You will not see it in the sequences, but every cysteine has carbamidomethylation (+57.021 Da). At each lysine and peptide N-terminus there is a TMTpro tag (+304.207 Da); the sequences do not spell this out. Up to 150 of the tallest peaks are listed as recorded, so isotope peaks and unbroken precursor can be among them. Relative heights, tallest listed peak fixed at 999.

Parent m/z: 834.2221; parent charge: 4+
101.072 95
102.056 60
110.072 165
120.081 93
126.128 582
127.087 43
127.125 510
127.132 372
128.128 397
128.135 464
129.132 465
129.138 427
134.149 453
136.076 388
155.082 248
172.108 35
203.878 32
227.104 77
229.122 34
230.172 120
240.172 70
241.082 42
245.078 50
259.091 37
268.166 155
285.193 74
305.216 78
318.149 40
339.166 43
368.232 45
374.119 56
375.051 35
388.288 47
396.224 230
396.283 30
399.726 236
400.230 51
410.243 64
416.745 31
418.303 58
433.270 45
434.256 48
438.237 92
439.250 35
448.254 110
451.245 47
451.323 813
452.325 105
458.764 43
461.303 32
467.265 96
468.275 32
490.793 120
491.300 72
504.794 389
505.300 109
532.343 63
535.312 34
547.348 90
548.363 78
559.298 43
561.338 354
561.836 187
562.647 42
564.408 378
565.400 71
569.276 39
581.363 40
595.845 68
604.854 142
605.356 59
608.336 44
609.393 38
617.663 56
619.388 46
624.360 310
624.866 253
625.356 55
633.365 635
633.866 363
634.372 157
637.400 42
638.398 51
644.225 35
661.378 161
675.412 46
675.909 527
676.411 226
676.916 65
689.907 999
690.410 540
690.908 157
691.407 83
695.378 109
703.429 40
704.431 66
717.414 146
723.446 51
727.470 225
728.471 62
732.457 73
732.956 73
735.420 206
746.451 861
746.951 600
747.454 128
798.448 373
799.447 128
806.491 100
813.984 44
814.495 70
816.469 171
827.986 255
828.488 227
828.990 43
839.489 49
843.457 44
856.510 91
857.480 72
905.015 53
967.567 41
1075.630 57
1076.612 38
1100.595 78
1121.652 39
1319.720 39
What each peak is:
  451.323 y1
  564.408 y2
  727.470 y3
  856.510 y4
  1100.595 y6
  433.270 b1
  532.343 b2
  661.378 b3
  798.448 b4
  399.726 b4²⁺
  448.254 b5²⁺
  504.794 b6²⁺
  1121.652 b7
  561.338 b7²⁺
  604.854 b8²⁺
  633.365 b9²⁺
  689.907 b10²⁺
  746.451 b11²⁺
  827.986 b12²⁺
  905.015 b14²⁺
  839.489 y4-NH3
  439.250 b5-H2O²⁺
  595.845 b8-H2O²⁺
  624.360 b9-H2O²⁺
  127.087 internal PG-CO
  155.082 internal PG
  245.078 internal DE
  268.166 internal PGL
  318.149 internal YPG
  374.119 internal DEE
  396.224 internal PGLQ
  467.265 internal PGLQA
  101.072 imm. Q
  102.056 imm. E
  110.072 imm. H
  136.076 imm. Y
  305.216 cleaved tag
  126.128 reporter
  127.125 reporter
  127.132 reporter
  128.128 reporter
  128.135 reporter
  129.132 reporter
  129.138 reporter
  134.149 reporter
  400.230 b4²⁺+i
  452.325 y1+i
  505.300 b6²⁺+i
  561.836 b7²⁺+i
  605.356 b8²⁺+i
  624.866 b9-H2O²⁺+i
  633.866 b9²⁺+i
  634.372 b9²⁺+2i
  690.410 b10²⁺+i
  690.908 b10²⁺+2i
  691.407 b10²⁺+3i
  728.471 y3+i
  746.951 b11²⁺+i
  747.454 b11²⁺+2i
  799.447 b4+i
  828.488 b12²⁺+i
  828.990 b12²⁺+2i
Peptide call: QVEHPLLSGLLYPGLQALDEEYLK (confidence 99%)
Mods: only the fixed ones
Share of listed intensity explained: 77%
Protein: Tyrosine--tRNA ligase, cytoplasmic (Yars1, Q91WQ3)
Location: 155-178
Observed mass: 3332.859 Da

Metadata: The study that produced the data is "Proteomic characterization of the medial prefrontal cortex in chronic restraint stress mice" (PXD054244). Biological source: Mus musculus. Proteins were proteolysed with trypsin. Instrument = Orbitrap Fusion Lumos.